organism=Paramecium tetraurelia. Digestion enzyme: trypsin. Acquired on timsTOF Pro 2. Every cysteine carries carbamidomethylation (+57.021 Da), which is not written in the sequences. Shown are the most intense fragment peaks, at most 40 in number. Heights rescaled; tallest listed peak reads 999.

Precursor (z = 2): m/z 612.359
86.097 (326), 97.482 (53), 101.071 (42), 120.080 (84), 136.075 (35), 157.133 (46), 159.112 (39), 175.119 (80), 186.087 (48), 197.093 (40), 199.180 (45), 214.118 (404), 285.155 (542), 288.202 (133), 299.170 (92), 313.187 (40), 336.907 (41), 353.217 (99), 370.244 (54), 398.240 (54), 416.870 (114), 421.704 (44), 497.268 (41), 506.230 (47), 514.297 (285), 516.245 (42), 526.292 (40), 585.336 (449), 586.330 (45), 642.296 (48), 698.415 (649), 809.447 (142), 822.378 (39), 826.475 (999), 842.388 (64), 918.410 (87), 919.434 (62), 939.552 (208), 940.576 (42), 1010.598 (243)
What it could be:
1. VNALQIAPELR	99%
Modified residues: none; Elemental formula: C54H94N16O16; Calculated monoisotopic mass: 1222.7034 Da; Intensity explained: 82%; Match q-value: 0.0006; Observed mass: 1222.703 Da; Order taken from the database: V1-N2, P8-E9
Peak annotations: y1 = 175.119; y2 = 288.202; y4 = 514.297; y5 = 585.336; y6 = 698.415; y7 = 826.475; y8 = 939.552; y9 = 1010.598; b2 = 214.118; b3 = 285.155; b4 = 398.240; b5 = 526.292; y4-NH3 = 497.268; y7-NH3 = 809.447; b2-NH3 = 197.093; a4 = 370.244; int NA = 186.087; int NAL = 299.170; int ALQ = 313.187; imm. L/I = 86.097; imm. Q = 101.071